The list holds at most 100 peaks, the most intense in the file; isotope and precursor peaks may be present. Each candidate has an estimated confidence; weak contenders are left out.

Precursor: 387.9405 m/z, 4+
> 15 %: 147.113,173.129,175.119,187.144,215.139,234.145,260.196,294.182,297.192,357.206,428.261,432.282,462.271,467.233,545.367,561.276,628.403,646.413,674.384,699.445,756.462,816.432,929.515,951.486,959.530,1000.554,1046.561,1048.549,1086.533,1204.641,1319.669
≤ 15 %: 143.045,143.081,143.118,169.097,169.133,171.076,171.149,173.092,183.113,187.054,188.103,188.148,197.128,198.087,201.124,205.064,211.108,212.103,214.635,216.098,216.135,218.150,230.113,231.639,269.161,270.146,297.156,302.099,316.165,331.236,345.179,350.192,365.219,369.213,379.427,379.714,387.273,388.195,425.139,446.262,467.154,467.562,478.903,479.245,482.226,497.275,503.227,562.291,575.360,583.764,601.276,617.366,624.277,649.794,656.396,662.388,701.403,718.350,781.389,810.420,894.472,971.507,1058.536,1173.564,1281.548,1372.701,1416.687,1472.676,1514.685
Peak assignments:
- y1, 147.11
- y2, 234.15
- y6, 781.39
- y7, 894.47
- y8, 951.49
- y9, 1048.55
- y10, 1204.64
- y11, 1319.67
- y12 3+, 478.90
- y2-H2O, 216.14
- y3-H2O, 345.18
- y3-H2O 2+, 173.09
- y12-H2O, 1416.69
- b11-NH3 2+, 649.79
Best hit: NDDRPGIRDFESK, high, 99%
Chemical formula: C64H101N21O24 | Mass error: +0.0 ppm | Intensity explained: 18% | Bond coverage: 9 of 12 | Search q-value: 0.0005 | Organism: Caenorhabditis elegans | Measured neutral mass: 1547.733 Da | Residues whose order the peaks leave open: R8-E11

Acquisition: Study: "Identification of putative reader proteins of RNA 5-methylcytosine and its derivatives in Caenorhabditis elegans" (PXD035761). The sample derives from Caenorhabditis elegans. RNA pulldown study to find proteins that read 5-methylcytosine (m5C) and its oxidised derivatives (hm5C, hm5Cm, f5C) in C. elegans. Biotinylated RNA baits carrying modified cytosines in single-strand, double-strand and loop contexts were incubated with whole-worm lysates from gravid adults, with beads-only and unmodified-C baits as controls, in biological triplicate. Conditions of this sample: material: whole worm lysate, RNA bait pulldown; time: gravid adult; medium: NGM plates with E. coli HB101. The digest was prepared with trypsin. Data acquired on Q Exactive. Fragment m/z values are singly charged equivalents where a charge could be assigned, and as recorded otherwise.